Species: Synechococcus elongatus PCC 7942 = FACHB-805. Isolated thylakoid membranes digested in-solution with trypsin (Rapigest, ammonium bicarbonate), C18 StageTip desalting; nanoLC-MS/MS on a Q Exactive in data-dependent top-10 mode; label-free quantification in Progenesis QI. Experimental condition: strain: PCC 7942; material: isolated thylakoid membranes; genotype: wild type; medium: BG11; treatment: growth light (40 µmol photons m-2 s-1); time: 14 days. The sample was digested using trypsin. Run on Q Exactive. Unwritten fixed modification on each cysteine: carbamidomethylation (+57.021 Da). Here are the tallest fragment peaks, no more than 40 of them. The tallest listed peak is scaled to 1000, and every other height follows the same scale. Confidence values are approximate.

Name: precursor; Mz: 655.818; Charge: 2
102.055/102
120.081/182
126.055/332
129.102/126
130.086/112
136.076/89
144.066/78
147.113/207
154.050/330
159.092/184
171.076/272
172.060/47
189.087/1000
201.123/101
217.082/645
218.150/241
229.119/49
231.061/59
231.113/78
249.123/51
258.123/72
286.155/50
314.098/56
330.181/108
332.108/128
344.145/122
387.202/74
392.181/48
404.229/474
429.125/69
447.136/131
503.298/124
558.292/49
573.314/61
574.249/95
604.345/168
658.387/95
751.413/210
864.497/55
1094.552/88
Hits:
* SEDDLFTVWAK 0.99
Chemical formula: C60H87N13O20 | Bonds covered: 9 of 10 | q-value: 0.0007 | Protein's organism: Synechococcus elongatus | Peptide ends: one end was not made by the enzyme | Residues whose order the peaks leave open: S1-E2
Identified fragments: 147.11: y1, 218.15: y2, 404.23: y3, 503.30: y4, 604.35: y5, 751.41: y6, 864.50: y7, 1094.55: y9, 217.08: b2, 332.11: b3, 447.14: b4, 129.10: y1-H2O, 130.09: y1-NH3, 201.12: y2-NH3, 387.20: y3-NH3, 314.10: b3-H2O, 429.13: b4-H2O, 189.09: a2, 229.12: int DL, 231.06: int DD, 231.11: int FT-H2O, 249.12: int FT, 258.12: int WA, 286.16: int VW, 344.15: int DDL, 102.06: imm(E), 120.08: imm(F), 159.09: imm(W)